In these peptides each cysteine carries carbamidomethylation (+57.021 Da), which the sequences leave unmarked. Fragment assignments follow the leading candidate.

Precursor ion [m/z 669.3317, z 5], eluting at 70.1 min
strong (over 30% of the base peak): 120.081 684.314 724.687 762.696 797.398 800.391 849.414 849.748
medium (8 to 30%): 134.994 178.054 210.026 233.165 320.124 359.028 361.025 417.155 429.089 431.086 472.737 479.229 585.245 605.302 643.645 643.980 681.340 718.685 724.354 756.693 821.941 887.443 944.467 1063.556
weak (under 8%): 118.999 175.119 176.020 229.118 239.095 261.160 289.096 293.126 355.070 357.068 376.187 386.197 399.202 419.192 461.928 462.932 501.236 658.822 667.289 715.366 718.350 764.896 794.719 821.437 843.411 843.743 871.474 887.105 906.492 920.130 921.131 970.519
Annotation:
120.081,F immonium
175.119,y1
229.118,internal ID
233.165,internal IF-CO
261.160,internal IF
289.096,b2
376.187,internal FID
386.197,y6^2
417.155,b3
479.229,y8^2
585.245,b5
605.302,y16^3
643.645,y17^3
643.980,y17^3 13C
667.289,b6-NH3
681.340,y18^3
684.314,b6
724.354,y19^3
724.687,y19^3 13C
762.696,y20^3
797.398,b7
800.391,y21^3
849.414,y22^3
849.748,y22^3 13C
887.105,y23^3
887.443,y23^3 13C
920.130,y24^3
944.467,b8
Assignment: CQQPAVIFIDEIDSLLSQRGDGEHESSRR
ID confidence: 0.99
Molecular formula: C139H224N44O50S | Calculated monoisotopic mass: 3341.6059 Da | Bond coverage: 14 of 28 | Stretches of unproven order: C1-Q2, P4-A5, S14-D21, G22-E23, H24-R28

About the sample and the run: Organism(s): Homo sapiens. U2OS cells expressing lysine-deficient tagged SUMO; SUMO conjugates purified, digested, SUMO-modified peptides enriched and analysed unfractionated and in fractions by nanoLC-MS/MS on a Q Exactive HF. Sample details: strain: U2OS; material: cells; method: Q Exactive HF; fraction: F4. Proteolysis was carried out with trypsin. Ion dissociation was performed by HCD.